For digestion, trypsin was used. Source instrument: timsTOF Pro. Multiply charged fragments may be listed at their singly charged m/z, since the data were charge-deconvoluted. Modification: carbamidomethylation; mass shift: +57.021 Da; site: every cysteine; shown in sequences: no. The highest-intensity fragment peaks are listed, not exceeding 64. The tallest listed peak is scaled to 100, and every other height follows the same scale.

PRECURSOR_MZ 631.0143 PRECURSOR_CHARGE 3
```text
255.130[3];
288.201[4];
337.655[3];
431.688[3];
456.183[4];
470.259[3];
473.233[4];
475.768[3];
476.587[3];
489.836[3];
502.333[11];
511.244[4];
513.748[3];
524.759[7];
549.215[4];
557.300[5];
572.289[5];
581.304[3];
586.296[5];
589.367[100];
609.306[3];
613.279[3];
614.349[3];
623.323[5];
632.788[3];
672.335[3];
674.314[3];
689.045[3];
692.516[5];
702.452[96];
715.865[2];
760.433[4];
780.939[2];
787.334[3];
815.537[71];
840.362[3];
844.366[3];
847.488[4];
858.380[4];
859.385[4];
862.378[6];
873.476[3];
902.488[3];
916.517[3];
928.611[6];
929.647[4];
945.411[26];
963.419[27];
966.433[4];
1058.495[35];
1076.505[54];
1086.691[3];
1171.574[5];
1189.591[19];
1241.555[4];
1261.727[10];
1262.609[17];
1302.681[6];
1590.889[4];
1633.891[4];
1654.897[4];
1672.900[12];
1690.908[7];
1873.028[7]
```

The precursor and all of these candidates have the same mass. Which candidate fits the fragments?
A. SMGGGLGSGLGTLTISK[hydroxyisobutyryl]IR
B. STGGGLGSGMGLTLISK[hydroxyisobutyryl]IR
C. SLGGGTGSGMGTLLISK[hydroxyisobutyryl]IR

C - SLGGGTGSGMGTLLISK[hydroxyisobutyryl]IR.

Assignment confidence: 0.90
Ion assignments:
288.201: y2+
502.333: y3+
589.367: y4+
702.452: y5+
815.537: y6+
928.611: y7+
1086.691: y9+
760.433: y14++
1633.891: y16+
1690.908: y17+
902.488: y18++
473.233: b6+
674.314: b9+
862.378: b11+
963.419: b12+
1076.505: b13+
1189.591: b14+
1302.681: b15+
1672.900: y17-H2O+
787.334: b10-H2O+
844.366: b11-H2O+
945.411: b12-H2O+
1058.495: b13-H2O+
1171.574: b14-H2O+